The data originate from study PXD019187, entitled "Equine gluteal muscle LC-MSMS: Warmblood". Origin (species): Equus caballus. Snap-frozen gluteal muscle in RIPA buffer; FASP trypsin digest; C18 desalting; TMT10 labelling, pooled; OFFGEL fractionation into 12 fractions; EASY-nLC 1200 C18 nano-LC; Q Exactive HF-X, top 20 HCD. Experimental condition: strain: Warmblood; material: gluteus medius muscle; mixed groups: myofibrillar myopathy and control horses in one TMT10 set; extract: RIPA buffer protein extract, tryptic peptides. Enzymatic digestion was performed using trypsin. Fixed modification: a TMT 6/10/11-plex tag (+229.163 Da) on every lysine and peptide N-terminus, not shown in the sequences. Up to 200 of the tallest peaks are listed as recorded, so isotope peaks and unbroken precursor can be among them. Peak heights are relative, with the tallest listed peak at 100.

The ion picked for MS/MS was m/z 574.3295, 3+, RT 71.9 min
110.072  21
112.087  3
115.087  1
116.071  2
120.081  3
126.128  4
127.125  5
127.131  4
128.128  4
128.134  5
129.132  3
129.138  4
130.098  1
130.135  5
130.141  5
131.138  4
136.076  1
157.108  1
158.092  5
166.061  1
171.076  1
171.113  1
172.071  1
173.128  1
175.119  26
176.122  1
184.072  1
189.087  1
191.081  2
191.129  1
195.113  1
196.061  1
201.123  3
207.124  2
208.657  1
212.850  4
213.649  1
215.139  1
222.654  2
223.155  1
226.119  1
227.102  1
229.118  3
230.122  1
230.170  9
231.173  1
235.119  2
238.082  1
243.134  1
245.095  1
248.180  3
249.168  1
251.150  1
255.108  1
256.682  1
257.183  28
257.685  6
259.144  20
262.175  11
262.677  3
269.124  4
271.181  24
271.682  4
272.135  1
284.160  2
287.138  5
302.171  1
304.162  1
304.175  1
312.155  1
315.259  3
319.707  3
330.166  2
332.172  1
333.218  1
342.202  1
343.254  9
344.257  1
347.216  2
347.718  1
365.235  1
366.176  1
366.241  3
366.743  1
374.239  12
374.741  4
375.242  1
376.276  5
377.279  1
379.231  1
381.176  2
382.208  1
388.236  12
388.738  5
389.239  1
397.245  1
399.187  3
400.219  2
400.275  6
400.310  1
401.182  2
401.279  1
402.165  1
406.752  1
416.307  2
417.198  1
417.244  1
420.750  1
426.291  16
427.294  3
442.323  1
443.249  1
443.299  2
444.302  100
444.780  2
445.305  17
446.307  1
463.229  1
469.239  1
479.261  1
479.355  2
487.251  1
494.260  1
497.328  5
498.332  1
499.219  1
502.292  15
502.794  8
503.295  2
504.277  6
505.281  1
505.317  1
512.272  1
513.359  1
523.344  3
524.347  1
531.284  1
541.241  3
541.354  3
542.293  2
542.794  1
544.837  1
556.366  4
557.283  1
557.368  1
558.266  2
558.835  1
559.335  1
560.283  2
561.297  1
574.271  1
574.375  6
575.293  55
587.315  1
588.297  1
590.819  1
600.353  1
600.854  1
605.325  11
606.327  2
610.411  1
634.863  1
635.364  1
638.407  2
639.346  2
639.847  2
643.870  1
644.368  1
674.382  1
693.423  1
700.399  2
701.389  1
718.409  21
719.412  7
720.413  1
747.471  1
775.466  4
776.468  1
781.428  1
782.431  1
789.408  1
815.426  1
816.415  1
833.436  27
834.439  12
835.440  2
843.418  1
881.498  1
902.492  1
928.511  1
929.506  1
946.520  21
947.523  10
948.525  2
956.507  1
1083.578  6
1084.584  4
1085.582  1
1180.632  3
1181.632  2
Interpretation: LTPPHLDLTSLER
Estimated confidence: 0.99
Mods: only the fixed ones | Formula: C74[13C]4H130N19[15N]O23 | Theoretical neutral mass: 1719.9722 Da | Precursor error: -3.2 ppm | Bonds covered: 12 of 12 | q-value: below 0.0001 | Protein: Cardiomyopathy-associated protein 5 (CMYA5, A0A3Q2HGQ7) | Taxon: Equus caballus | Order not fixed by the main ion series: none
Peak annotations:
110.07  immonium H
112.09  immonium R-NH3
126.13  reporter
127.13  reporter
127.13  reporter
128.13  reporter
128.13  reporter
129.13  reporter
129.14  reporter
130.14  reporter
130.14  reporter
131.14  reporter
157.11  y1-H2O+
158.09  y1-NH3+
171.08  TS-H2O internal
173.13  SL-CO internal
175.12  y1+
176.12  y1+ M+1
189.09  TS internal
195.11  PP internal
201.12  SL internal
207.12  PH-CO internal
215.14  LT internal
223.16  HL-CO internal
229.12  LD internal
230.12  LD internal M+1
230.17  intact tag
231.17  intact tag M+1
235.12  PH internal
243.13  LE internal
251.15  HL internal
284.16  LTS-H2O internal
287.14  y2-NH3+
302.17  LTS internal
304.16  y2+
312.16  DLT-H2O internal
315.26  a1+
330.17  DLT internal
332.17  PPH internal
342.20  LDL internal
343.25  b1+
344.26  b1+ M+1
366.18  HLD internal
379.23  b5-H2O++
388.24  b5++
388.74  b5++ M+1
389.24  b5++ M+2
400.22  y3-NH3+
416.31  a2+
417.20  DLTS internal
417.24  y3+
426.29  b2-H2O+
427.29  b2-H2O+ M+1
443.25  LDLT internal
444.30  b2+
444.78  b6++
445.31  b2+ M+1
446.31  b2+ M+2
463.23  PHLD internal
479.26  HLDL internal
487.25  y4-NH3+
502.29  b7++
502.79  b7++ M+1
503.30  b7++ M+2
504.28  y4+
505.28  y4+ M+1
513.36  a3+
523.34  b3-H2O+
524.35  b3-H2O+ M+1
541.35  b3+
542.29  y9++
542.79  y9++ M+1
558.84  b8++
559.34  b8++ M+1
560.28  PPHLD internal
587.32  y5-H2O+
588.30  y5-NH3+
590.82  y10++
600.35  b9-H2O++
600.85  b9-H2O++ M+1
605.33  y5+
606.33  y5+ M+1
610.41  a4+
638.41  b4+
639.35  y11++
639.85  y11++ M+1
643.87  b10-H2O++
644.37  b10-H2O++ M+1
700.40  y6-H2O+
701.39  y6-NH3+
718.41  y6+
719.41  y6+ M+1
720.41  y6+ M+2
747.47  a5+
775.47  b5+
776.47  b5+ M+1
815.43  y7-H2O+
816.42  y7-NH3+
833.44  y7+
834.44  y7+ M+1
835.44  y7+ M+2
928.51  y8-H2O+
929.51  y8-H2O+ M+1
946.52  y8+
947.52  y8+ M+1
948.53  y8+ M+2
1083.58  y9+
1084.58  y9+ M+1
1085.58  y9+ M+2
1180.63  y10+
1181.63  y10+ M+1